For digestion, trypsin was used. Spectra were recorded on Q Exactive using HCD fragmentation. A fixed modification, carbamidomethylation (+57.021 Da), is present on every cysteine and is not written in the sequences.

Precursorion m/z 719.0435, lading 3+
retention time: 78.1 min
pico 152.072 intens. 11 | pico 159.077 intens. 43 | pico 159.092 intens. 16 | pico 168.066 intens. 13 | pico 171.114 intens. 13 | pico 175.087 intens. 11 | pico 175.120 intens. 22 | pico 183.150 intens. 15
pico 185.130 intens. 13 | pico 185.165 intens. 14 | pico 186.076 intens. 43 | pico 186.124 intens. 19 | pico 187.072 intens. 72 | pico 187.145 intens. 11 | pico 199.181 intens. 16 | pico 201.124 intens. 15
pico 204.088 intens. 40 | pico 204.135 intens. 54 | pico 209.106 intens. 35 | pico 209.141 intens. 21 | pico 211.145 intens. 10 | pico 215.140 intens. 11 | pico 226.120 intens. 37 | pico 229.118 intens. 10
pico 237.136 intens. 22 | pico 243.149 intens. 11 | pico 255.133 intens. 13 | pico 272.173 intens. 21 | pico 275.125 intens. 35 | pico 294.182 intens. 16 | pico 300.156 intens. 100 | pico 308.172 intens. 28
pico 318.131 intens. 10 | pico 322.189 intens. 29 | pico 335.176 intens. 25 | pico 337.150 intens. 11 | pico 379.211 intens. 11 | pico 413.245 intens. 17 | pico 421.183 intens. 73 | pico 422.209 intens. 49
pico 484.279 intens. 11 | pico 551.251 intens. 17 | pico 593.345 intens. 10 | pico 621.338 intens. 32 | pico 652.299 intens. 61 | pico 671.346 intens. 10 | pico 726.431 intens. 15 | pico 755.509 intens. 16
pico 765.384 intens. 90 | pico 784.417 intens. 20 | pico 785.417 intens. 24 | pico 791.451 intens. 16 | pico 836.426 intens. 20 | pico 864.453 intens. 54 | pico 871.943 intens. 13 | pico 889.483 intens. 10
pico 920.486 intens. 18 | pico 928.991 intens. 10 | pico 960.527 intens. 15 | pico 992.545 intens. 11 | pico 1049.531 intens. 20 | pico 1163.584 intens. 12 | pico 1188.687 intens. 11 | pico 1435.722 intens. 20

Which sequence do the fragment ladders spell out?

Since the precursor at m/z 719.0435 has charge 3+, its neutral mass is 2154.109 Da.

y ions, from the C-terminus, starting at water plus a proton (19.018):
y2 204.135: +185.117 = a gap, perhaps G + K
y3 335.176: +131.041 = M
y4 422.209: +87.033 = S
y5 551.251: +129.042 = E
y6 652.299: +101.048 = T
y7 765.384: +113.085 = L/I
y8 864.453: +99.069 = V
y9 992.545: +128.092 = K
y(n) 1435.722: +443.177 = an open gap
Step from the last y ion to MH+: 719.39 = an open gap

In the b series, reading runs from the N-terminus and begins at a proton (1.007):
b(n) 187.072: +186.065 = a gap, perhaps W, or A + D, or E + G
b(n) 300.156: +113.084 = L/I
b(n) 413.245: +113.089 = L/I
b(n) 484.279: +71.034 = A
b(n) 621.338: +137.059 = H
b(n) 791.451: +170.113 = a gap, perhaps A + V, or G + L/I
b(n) 920.486: +129.035 = E
b(n) 1049.531: +129.045 = E
b(n) 1163.584: +114.053 = N

The complement of y 1435.722 lies 99.06 from b 621.338: V
The complement of y 1435.722 lies 71.05 from b 791.451: A

These steps get as far as <186.065>LLAHVAEENKVLTESM<185.117>, leaving the gaps open. Read L as L or I.

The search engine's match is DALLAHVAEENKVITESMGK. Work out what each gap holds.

186.065 Da is DA, whose residues add up to 186.064.
185.117 Da is GK, whose residues add up to 185.116.
Total: 2154.099 Da calculated, 2154.109 Da from the precursor.

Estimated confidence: 99%
Marked peaks:
  204.135 y2
  335.176 y3
  422.209 y4
  551.251 y5
  652.299 y6
  765.384 y7
  864.453 y8
  992.545 y9
  1435.722 y13
  836.426 y15++
  871.943 y16++
  187.072 b2
  300.156 b3
  413.245 b4
  484.279 b5
  621.338 b6
  791.451 b8
  920.486 b9
  1049.531 b10
  1163.584 b11
  186.124 y2-H2O
  159.077 a2
  593.345 a6
  171.114 int(VA)
  185.130 int(AL)
  187.145 int(IT-CO)
  209.106 int(AH)
  209.141 int(HV-CO)
  215.140 int(IT)
  237.136 int(HV)
  308.172 int(AHV)
  318.131 int(TES)
  322.189 int(LAH)
  379.211 int(AHVA)